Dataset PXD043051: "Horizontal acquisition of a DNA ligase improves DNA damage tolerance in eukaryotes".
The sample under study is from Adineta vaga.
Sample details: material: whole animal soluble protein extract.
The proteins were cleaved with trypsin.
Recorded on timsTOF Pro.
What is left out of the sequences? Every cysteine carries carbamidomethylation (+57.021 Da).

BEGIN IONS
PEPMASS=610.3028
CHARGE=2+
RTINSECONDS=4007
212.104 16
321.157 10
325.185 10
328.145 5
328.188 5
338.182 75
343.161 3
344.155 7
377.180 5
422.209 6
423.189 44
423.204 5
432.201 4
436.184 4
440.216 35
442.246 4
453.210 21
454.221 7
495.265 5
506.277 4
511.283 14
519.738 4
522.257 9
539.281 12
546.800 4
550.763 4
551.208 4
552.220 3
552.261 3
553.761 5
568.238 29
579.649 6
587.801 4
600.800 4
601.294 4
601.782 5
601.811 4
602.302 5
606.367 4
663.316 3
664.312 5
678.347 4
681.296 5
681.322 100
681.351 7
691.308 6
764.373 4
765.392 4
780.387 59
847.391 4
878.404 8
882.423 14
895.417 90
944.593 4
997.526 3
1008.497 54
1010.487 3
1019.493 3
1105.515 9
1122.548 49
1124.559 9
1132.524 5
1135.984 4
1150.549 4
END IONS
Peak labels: 338.182 is y2+ +YR, 453.210 is y3+ +D, 568.238 is y4+ +D, 681.322 is y5+ +I, 780.387 is y6+ +V, 895.417 is y7+ +D, 1008.497 is y8+ +I, 1122.548 is y9+ +N, 212.104 is b2+ +PN, 325.185 is b3+ +I, 440.216 is b4+ +D, 539.281 is b5+ +V, 882.423 is b8+ +IDD, 321.157 is y2-NH3+, 436.184 is y3-NH3+, 551.208 is y4-NH3+, 663.316 is y5-H2O+, 878.404 is y7-NH3+, 1105.515 is y9-NH3+, 422.209 is b4-H2O+, 423.189 is b4-NH3+, 522.257 is b5-NH3+, 601.294 is precursor-H2O++, 601.782 is precursor-NH3++, 328.188 is int(IDV), 343.161 is int(NID)
Top candidate: PNIDVIDDYR
ID confidence: tentative, 50%
Other possibilities: PNLDVIDDYR (tentative, 50%)
These differ only by I and L, which have the same mass.
Neutral mass: 1218.591 Da